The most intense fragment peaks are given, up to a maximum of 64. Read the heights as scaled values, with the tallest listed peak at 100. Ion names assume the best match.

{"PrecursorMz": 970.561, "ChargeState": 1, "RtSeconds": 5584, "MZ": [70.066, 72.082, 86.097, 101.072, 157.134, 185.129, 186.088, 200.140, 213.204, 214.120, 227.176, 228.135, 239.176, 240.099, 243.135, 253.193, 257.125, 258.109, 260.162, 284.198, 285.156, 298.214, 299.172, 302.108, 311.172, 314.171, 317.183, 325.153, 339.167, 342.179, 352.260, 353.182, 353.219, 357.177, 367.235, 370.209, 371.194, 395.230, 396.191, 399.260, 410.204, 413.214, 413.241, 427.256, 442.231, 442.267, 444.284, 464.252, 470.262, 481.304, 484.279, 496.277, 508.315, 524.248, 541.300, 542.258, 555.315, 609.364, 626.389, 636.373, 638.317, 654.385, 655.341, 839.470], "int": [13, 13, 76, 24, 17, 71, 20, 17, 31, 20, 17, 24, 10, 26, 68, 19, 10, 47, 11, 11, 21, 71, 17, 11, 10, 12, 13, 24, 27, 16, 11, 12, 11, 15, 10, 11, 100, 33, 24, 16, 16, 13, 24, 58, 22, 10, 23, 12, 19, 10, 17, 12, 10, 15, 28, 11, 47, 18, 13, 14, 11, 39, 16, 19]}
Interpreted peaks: 317.18 [y3+ +NAL] | 185.13 [b2+ +AL] | 298.21 [b3+ +L] | 427.26 [b4+ +E] | 555.32 [b5+ +Q] | 654.39 [b6+ +V] | 839.47 [b8+ +NA] | 299.17 [y3-H2O+] | 655.34 [y6-H2O+] | 636.37 [b6-H2O+] | 157.13 [a2+] | 399.26 [a4+] | 626.39 [a6+] | 285.16 [internal-VNA] | 339.17 [internal-EQV-H2O] | 342.18 [internal-QVN] | 353.18 [internal-LEQ-H2O] | 357.18 [internal-EQV] | 371.19 [internal-LEQ] | 413.21 [internal-QVNA] | 470.26 [internal-LEQV] | 484.28 [internal-LLEQ] | 72.08 [V immonium] | 86.10 [L/I immonium] | 101.07 [Q immonium]
Peptide call: ALLEQVNAL
Reliability: moderate, 70%
Not ruled out: AILEVAGGQL [very low, 25%]
More than one sequence is compatible with the scan.

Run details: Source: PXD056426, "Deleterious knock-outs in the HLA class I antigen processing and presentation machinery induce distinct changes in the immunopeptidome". Sample origin: Homo sapiens. The sample: strain: HAP1; material: cultured cells; extract: HLA class I immunopeptides (W6/32 immunoprecipitation). There was no protease digestion in this experiment. Instrument: Q Exactive HF (fragmentation by HCD).